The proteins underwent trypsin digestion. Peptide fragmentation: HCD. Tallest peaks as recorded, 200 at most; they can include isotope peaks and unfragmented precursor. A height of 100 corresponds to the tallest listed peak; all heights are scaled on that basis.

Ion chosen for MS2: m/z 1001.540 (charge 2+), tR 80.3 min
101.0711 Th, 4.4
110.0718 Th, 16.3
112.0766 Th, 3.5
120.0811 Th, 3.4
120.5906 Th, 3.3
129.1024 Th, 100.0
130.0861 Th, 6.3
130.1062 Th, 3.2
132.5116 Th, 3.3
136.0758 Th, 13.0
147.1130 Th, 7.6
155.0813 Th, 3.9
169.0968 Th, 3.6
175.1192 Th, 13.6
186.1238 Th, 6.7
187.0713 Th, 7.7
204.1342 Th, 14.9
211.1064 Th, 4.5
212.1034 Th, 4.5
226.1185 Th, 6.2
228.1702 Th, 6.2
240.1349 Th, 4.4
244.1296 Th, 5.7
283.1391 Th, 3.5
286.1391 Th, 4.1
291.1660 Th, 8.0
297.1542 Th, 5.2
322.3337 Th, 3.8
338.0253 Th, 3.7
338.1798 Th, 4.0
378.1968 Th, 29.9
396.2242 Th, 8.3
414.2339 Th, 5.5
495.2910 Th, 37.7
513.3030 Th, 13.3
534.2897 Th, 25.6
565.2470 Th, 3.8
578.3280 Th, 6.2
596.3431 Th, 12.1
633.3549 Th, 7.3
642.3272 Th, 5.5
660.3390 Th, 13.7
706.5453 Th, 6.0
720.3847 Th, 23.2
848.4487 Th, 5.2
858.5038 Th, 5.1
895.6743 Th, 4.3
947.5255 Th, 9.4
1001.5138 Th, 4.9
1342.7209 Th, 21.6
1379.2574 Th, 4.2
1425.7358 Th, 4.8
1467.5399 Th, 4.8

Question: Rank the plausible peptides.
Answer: EGVKVM[Oxidation]PNAIVQSVGVSSGK
How sure: firm

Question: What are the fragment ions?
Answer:
y1 +K 147.11
y2 +G 204.13
y3 +S 291.17
y4 +S 378.20
y6 +GV 534.29
y7 +V 633.35
y8 +S 720.38
y9 +Q 848.45
y10 +V 947.53
y14 1342.72
b2 +EG 187.07
b3 +V 286.14
b4 +K 414.23
b5 +V 513.30
b6 +M[Oxidation] 660.34
y1-H2O 129.10
y1-NH3 130.09
y2-H2O 186.12
b4-H2O 396.22
b5-H2O 495.29
b6-CH4SO 596.34
b6-H2O 642.33
internal PN 212.10
internal SVG-H2O 226.12
internal VK 228.17
internal SVG 244.13
internal PNA 283.14
imm Q 101.07
y1-H2O 13C 130.11